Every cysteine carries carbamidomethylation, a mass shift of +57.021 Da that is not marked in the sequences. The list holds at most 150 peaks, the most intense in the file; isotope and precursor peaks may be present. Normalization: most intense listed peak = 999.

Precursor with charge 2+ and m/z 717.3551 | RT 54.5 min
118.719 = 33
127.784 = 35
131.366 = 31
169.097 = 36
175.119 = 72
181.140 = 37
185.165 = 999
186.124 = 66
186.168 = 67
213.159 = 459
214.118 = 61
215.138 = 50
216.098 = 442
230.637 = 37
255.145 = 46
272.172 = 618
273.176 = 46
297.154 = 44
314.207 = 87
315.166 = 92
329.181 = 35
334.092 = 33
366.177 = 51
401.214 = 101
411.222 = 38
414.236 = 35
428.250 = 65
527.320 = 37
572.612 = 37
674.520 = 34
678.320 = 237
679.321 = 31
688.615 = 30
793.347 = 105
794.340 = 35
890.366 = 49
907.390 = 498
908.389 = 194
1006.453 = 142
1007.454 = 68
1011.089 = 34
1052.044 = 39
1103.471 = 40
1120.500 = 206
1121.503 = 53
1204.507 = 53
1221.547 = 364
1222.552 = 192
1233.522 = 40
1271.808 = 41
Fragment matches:
- 175.119: y1 +R
- 272.172: y2 +P
- 401.214: y3 +E
- 678.320: y5 +NY
- 793.347: y6 +D
- 907.390: y7 +N
- 1006.453: y8 +V
- 1120.500: y9 +N
- 1221.547: y10 +T
- 213.159: b2 +VI
- 314.207: b3 +T
- 428.250: b4 +N
- 527.320: b5 +V
- 255.145: y2-NH3
- 890.366: y7-NH3
- 1103.471: y9-NH3
- 411.222: b4-NH3
- 185.165: a2
- 186.124: int NV-CO
- 214.118: int NV
- 215.138: int IT
- 216.098: int TN
- 297.154: int TNV-H2O
- 315.166: int TNV
- 329.181: int ITN
- 186.168: a2+i
- 273.176: y2+i
- 679.321: y5+i
- 908.389: y7+i
- 1007.454: y8+i
- 1121.503: y9+i
- 1222.552: y10+i
Sequences that fit: {"VITNVNDNYEPR": 0.99}
Modifications: none
Calculated monoisotopic mass: 1432.6947 Da
Precursor mass error: +0.7 ppm
Explained intensity: 89%
Bond coverage: 9 of 11
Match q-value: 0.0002
Species: Rattus norvegicus

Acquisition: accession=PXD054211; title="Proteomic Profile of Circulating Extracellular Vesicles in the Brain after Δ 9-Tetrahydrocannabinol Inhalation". Organism(s): Rattus norvegicus. Conditions of this sample: strain: Wistar; material: cerebrospinal fluid extracellular vesicles; extract: size-exclusion EV isolation, RIPA lysis, tryptic digest. Digestion protease: trypsin. MS/MS acquired on Q Exactive HF-X.